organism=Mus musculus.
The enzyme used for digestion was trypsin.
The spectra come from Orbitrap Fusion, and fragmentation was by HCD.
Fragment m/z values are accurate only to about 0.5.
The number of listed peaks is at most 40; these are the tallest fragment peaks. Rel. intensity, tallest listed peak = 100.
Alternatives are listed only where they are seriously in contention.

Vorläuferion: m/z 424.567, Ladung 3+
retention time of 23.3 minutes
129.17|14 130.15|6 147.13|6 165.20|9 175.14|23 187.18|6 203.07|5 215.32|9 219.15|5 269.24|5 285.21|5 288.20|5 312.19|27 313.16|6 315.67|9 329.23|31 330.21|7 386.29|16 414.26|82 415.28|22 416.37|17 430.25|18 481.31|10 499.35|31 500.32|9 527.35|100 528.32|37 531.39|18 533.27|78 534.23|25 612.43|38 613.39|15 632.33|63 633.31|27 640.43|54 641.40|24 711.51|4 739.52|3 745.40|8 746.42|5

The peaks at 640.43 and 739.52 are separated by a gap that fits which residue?
The interval measures 99.09 and matches valine (V), residue mass 99.07.

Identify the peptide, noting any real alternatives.
- RGAEIIVCTPGR: 99%

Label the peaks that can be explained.
a1 (129.17) | y3^2 (165.20) | y1 (175.14) | b3 (285.21) | y3 (329.23) | a4 (386.29) | b4 (414.26) | b4 M+1 (415.28) | y4 (430.25) | a5 (499.35) | b5 (527.35) | b5 M+1 (528.32) | y5 (533.27) | y5 M+1 (534.23) | y6 (632.33) | y6 M+1 (633.31) | b6 (640.43) | b6 M+1 (641.40) | b7 (739.52) | y7 (745.40)

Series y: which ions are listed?
y1, y3, y4, y5, y6 and y7.

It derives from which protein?
Probable ATP-dependent RNA helicase DDX46 (Ddx46, Q569Z5), residues 494 to 505.

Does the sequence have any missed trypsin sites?
1 left uncut: after R1.

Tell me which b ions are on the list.
b3, b4, b5, b6 and b7.